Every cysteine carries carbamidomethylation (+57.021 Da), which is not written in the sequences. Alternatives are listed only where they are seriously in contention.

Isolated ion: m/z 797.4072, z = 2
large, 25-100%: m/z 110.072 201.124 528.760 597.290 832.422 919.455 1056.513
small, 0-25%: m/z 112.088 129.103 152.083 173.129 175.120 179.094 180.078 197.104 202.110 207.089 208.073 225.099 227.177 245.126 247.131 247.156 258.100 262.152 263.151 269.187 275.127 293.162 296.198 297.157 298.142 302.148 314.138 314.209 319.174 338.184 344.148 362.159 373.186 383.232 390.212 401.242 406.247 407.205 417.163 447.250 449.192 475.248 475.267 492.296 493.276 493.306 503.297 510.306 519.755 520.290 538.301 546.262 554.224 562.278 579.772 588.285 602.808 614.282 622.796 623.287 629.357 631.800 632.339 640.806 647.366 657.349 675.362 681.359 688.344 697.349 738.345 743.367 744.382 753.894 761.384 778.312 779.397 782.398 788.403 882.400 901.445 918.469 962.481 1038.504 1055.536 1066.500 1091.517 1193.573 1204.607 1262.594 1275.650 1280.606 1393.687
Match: SLLSHHSAQ(deam)ELAGSR (confident)
Modified residues: deamidation on Q9; Explained intensity: 89%; Backbone bonds with an ion: 14 of 14; Source protein: Hydroxymethylglutaryl-CoA synthase, mitochondrial (HMGCS2, P54868); Residues the ladder does not order: none
Fragment ions: y1 at 175.120, y2 at 262.152, y3 at 319.174, y4 at 390.212, y5 at 503.297, y6 at 632.339, y7 at 761.384, y8 at 832.422, y9 at 919.455, y10 at 1056.513, y10++ at 528.760, y11 at 1193.573, y11++ at 597.290, y12 at 1280.606, y12++ at 640.806, y13 at 1393.687, y13++ at 697.349, y14++ at 753.894, b2 at 201.124, b3 at 314.209, b4 at 401.242, b5 at 538.301, b6 at 675.362, b9 at 962.481, b10 at 1091.517, b10++ at 546.262, b11 at 1204.607, b11++ at 602.808, b12 at 1275.650, y2-NH3 at 245.126, y3-NH3 at 302.148, y4-NH3 at 373.186, y7-H2O at 743.367, y9-H2O at 901.445, y10-H2O at 1038.504, y10-H2O++ at 519.755, y11-H2O++ at 588.285, y12-H2O at 1262.594, y12-H2O++ at 631.800, y13-H2O++ at 688.344, b3-H2O at 296.198, b4-H2O at 383.232, b5-H2O at 520.290, b6-H2O at 657.349, b7-H2O at 744.382, a2 at 173.129, a5 at 510.306, a6 at 647.366, parent-H2O++ at 788.403, internal SH-CO at 197.104, internal SH-H2O at 207.089, internal SH at 225.099, internal LL at 227.177, internal HH-CO at 247.131, internal HH at 275.127, internal LSH at 338.184, internal SHH-H2O at 344.148, internal SHH at 362.159, internal SAQ(deam)E at 417.163, internal SHHS at 449.192, immonium H at 110.072, immonium R-NH3 at 112.088

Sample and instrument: Organism of origin: Homo sapiens. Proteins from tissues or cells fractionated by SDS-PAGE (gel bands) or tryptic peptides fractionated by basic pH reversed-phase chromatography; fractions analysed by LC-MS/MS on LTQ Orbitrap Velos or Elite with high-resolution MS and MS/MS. Recorded for this sample: clinical group: histologically normal; time: adult; material: liver; extract: basic reversed-phase peptide fractionation; method: basic reversed-phase fractionation, LTQ Orbitrap Velos; fraction: 07. The fragments were produced by HCD.